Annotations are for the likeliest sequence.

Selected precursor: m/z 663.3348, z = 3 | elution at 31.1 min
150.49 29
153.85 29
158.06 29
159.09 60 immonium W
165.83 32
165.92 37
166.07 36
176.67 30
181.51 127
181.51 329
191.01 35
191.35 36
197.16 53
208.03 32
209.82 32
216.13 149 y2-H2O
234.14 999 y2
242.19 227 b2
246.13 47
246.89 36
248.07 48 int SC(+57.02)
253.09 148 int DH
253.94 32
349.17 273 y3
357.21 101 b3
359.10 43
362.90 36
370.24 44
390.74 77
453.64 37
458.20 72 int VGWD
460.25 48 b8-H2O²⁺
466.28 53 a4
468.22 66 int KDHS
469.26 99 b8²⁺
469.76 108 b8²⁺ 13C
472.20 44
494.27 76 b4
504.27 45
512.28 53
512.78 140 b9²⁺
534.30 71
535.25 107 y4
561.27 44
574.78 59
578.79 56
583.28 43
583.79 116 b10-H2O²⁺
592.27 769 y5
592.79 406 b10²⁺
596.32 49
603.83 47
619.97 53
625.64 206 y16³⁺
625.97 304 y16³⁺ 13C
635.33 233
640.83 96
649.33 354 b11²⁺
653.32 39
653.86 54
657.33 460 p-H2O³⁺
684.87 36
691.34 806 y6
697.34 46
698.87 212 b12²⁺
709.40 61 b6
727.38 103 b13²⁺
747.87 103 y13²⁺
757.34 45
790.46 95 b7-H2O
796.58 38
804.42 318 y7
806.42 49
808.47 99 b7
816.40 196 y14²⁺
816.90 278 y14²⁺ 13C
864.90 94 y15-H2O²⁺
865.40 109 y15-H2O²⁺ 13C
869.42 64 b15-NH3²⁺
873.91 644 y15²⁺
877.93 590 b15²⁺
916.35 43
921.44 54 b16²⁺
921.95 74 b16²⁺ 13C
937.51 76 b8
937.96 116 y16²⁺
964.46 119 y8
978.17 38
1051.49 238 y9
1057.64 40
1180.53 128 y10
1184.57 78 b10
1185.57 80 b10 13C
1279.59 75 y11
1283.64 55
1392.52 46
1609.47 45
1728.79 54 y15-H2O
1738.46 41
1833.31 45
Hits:
* IKDHSKVESC(+57.02)IVGWDSK: 0.99
Modified residues: carbamidomethylation on C10 | Molecular formula: C86H138N24O28S | Precursor error: -0.4 ppm | Intensity explained: 79% | Bonds covered: 15 of 16 | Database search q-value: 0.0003 | Protein match: mannose-1-phosphate guanylyltransferase (CHLRE_16g672800v5, A8J3F9) | Species: Chlamydomonas reinhardtii | Measured neutral mass: 1986.983 Da | Order taken from the database: S5-K6

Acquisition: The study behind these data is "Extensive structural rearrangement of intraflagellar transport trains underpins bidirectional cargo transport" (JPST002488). The sample material stems from Chlamydomonas reinhardtii. The sample: strain: CC-4422 (dhc1b-3, mt+); genotype: dhc1b-3 temperature-sensitive dynein-2 heavy chain mutant; material: cilia; treatment: 34 °C for 10 hours, in situ DSSO cross-linking; medium: Tris-acetate-phosphate (TAP); extract: DSSO cross-linked peptides, size exclusion chromatography fraction; fraction: SEC B12. The enzyme used for digestion was trypsin. Measured on Orbitrap Eclipse.